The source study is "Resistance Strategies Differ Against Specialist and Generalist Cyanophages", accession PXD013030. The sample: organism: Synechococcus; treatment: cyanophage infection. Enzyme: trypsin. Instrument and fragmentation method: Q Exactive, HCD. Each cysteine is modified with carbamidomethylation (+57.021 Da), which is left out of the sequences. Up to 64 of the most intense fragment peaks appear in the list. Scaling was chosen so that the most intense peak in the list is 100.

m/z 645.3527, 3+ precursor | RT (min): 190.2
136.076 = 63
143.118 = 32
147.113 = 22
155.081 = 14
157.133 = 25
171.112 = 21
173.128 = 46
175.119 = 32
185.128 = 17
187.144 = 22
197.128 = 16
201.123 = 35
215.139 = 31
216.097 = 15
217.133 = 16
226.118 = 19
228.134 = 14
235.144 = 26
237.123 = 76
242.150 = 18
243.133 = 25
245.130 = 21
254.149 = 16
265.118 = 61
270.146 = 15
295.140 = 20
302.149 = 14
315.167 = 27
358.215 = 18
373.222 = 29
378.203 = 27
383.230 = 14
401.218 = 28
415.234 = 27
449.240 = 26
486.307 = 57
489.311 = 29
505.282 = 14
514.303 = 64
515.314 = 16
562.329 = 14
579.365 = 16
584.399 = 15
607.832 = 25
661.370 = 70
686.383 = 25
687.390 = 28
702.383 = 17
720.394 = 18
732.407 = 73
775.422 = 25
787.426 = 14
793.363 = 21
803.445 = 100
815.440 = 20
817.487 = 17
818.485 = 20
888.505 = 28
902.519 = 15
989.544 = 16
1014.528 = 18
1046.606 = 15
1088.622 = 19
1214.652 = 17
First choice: TYLALGTPGASVAAGVNLMK, very high
Mods: none
Precursor error: +1.0 ppm
Bonds covered: 12 of 19
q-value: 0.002
Neutral mass: 1933.036 Da
Termini: one end was not made by the enzyme
Peak labels:
y(1)	147.113
y(4)	505.282
y(6)	661.370
y(7)	732.407
y(8)	803.445
y(9)	902.519
y(10)	989.544
y(13)	1214.652
y(13)^2+	607.832
b(2)	265.118
b(3)	378.203
b(4)	449.240
b(5)	562.329
b(7)	720.394
b(7)-H2O	702.383
b(11)-H2O	1014.528
a(2)	237.123
GAS internal	216.097
PGA internal	226.118
AGV internal	228.134
ALG internal	242.150
GASV internal	315.167
Y immonium	136.076